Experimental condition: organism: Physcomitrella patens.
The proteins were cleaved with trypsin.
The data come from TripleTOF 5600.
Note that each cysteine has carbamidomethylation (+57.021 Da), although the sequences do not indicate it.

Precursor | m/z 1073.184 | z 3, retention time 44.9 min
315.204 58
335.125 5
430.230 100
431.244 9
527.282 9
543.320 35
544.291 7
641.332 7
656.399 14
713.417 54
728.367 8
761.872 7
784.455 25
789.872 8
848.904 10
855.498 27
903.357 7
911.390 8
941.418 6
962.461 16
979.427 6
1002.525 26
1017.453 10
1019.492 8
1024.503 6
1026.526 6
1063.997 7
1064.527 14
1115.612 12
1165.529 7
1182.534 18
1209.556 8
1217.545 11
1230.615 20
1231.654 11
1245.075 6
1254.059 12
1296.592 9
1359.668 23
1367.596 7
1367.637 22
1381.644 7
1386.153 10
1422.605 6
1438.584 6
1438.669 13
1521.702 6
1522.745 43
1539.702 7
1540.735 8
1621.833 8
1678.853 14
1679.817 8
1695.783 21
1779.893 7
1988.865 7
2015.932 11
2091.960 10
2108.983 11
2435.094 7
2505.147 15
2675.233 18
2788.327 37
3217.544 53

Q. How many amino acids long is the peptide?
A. It contains 31 residues.

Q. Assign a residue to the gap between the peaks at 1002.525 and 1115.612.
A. Observed difference: 113.087. Matching residue: leucine or isoleucine (L/I). Residue mass: 113.084.

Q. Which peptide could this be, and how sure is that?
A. VLANENSSFGYNAATGVYEDLM(ox)AAGIIDPAK
Certainty: 99%

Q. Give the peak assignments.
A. 315.204: y3 | 430.230: y4 | 527.282: b5 | 543.320: y5 | 641.332: b6 | 656.399: y6 | 713.417: y7 | 728.367: b7 | 761.872: y14++ | 784.455: y8 | 855.498: y9 | 962.461: b9 | 1002.525: y10 | 1019.492: b10 | 1115.612: y11 | 1165.529: b11-NH3 | 1182.534: b11 | 1296.592: b12 | 1359.668: y13 | 1367.637: b13 | 1438.669: b14 | 1521.702: b15-H2O | 1522.745: y14 | 1539.702: b15 | 1621.833: y15 | 1678.853: y16 | 1695.783: b17 | 1779.893: y17 | 2505.147: b24 | 2675.233: b26 | 2788.327: b27 | 3217.544: precursor

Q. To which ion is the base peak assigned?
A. The identity of the m/z 430.230 peak is y4: the last 4 residues (DPAK), charge 1+.

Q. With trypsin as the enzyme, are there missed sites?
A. Zero.

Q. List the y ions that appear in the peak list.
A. y3, y4, y5, y6, y7, y8, y9, y10, y11, y13, y14, y15, y16 and y17.